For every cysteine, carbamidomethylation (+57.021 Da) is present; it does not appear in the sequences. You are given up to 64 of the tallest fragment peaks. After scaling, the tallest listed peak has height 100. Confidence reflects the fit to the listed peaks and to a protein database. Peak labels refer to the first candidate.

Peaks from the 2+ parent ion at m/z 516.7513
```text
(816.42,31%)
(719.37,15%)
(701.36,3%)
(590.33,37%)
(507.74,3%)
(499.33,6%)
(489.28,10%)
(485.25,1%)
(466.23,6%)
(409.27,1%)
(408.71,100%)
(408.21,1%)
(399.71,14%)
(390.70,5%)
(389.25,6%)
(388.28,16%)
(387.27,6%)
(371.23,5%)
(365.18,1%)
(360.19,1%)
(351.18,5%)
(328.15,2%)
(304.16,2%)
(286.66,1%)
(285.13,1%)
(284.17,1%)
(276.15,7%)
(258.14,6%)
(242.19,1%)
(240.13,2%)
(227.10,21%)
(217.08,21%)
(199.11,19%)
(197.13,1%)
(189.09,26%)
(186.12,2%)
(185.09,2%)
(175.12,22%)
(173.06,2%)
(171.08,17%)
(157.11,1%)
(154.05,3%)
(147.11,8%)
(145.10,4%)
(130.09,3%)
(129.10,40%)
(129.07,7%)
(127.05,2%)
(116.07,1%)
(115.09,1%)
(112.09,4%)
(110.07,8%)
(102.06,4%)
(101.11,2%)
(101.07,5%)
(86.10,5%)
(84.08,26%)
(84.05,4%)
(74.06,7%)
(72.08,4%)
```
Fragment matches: y1 at 175.12, y2 at 304.16, y4 at 489.28, y5 at 590.33, y6 at 719.37, y6^2 at 360.19, y7 at 816.42, y7^2 at 408.71, y8^2 at 466.23, b2 at 217.08, b7^2 at 365.18, y1-H2O at 157.11, y5-H2O^2 at 286.66, y6-H2O at 701.36, y6-H2O^2 at 351.18, y7-H2O^2 at 399.71, a1 at 74.06, a2 at 189.09, precursor-H2O^2 at 507.74, int GK at 186.12, int PE-CO at 199.11, int PE at 227.10, int KE-H2O at 240.13, int KE at 258.14, int PET at 328.15, imm E-H2O at 84.05, imm K-NH3 at 84.08, imm K at 101.11, imm E at 102.06, imm R-NH3 at 112.09
Ranked matches:
  TDPETGKER	99%
Modifications: none | Elemental formula: C41H69N13O18 | Calculated monoisotopic mass: 1031.4884 Da | Share of listed intensity explained: 70% | Protein match: Glycerol-3-phosphate dehydrogenase, mitochondrial (Gpd2, Q64521) | Residues: 256-264 | Species: Mus musculus | Measured neutral mass: 1031.488 Da

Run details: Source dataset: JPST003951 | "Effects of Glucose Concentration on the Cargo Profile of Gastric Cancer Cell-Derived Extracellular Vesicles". The sample was sourced from Mus musculus. The study asks how glucose availability shapes the cargo of extracellular vesicles released by gastric cancer cells. GAN-KP mouse gastric cancer cells were cultured in normal glucose, high glucose or long-term high glucose (a model of chronic diabetes), and EVs from the conditioned media were profiled by proteomics and transcriptomics. Recorded for this sample: strain: GAN-KP gastric cancer cells; material: extracellular vesicles from conditioned medium. Proteins were subjected to digestion with trypsin. The instrument in this experiment was Q Exactive.